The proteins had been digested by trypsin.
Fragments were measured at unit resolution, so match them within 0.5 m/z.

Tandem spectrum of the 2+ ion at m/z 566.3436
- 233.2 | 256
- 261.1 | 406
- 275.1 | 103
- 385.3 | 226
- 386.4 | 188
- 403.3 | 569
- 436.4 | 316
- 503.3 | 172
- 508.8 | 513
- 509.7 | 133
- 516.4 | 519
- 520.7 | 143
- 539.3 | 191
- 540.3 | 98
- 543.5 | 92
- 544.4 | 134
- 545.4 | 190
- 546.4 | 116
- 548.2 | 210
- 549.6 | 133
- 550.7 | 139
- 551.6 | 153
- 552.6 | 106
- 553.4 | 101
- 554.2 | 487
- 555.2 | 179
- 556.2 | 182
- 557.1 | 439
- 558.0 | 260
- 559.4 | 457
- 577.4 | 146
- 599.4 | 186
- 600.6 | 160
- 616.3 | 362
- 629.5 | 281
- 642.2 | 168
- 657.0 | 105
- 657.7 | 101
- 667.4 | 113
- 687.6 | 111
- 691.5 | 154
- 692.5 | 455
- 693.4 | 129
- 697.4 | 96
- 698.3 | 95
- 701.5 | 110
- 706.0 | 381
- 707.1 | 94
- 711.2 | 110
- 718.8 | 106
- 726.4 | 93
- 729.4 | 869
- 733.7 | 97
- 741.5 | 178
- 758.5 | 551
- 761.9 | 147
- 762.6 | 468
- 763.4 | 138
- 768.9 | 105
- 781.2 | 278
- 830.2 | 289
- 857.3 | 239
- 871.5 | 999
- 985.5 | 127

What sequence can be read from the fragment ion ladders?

The precursor appears at m/z 566.3436 with charge 2+; its neutral mass is 1130.673 Da.

y ladder (C-terminus first), start = water + proton (19.018):
y2 275.1: +256.1 = tentatively K/Q + K/Q
y3 403.3: +128.2 = K/Q
y4 516.4: +113.1 = L/I
y5 629.5: +113.1 = L/I
y6 758.5: +129.0 = E
y7 871.5: +113.0 = L/I
Between the last y ion and the whole peptide (MH+): 260.2 = a gap that could be E + M, or F + L/I, or L/I + M(+15.99), or P + Y

b ions read from the N-terminal end; the starting point is a proton (1.007):
b2 261.1: +260.1 = a gap that could be E + M, or F + L/I, or L/I + M(+15.99), or P + Y
b4 503.3: +242.2 = a gap that could be E + L/I, or K/Q + N
b5 616.3: +113.0 = L/I
b6 729.4: +113.1 = L/I
b7 857.3: +127.9 = K/Q
b8 985.5: +128.2 = K/Q
The gap from the last b ion to the whole peptide (MH+, less water) is 128.2, which corresponds to K/Q

Result: [260.1]LELL(K/Q)(K/Q)(K/Q), incomplete where a mass is shown. I and L are not distinguished.

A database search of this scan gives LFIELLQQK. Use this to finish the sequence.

260.1 = LF (calculated 260.152)
Calculated mass 1130.670 Da; observed 1130.673 Da.

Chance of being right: 99%
Ion assignments: a2+ 233.2, b2+ 261.1, y2+ 275.1, y3+ 403.3, y7++ 436.4, b4+ 503.3, y4+ 516.4, precursor-H2O++ 557.1, b5+ 616.3, y5+ 629.5, b6+ 729.4, y6+ 758.5, b7+ 857.3, y7+ 871.5, b8+ 985.5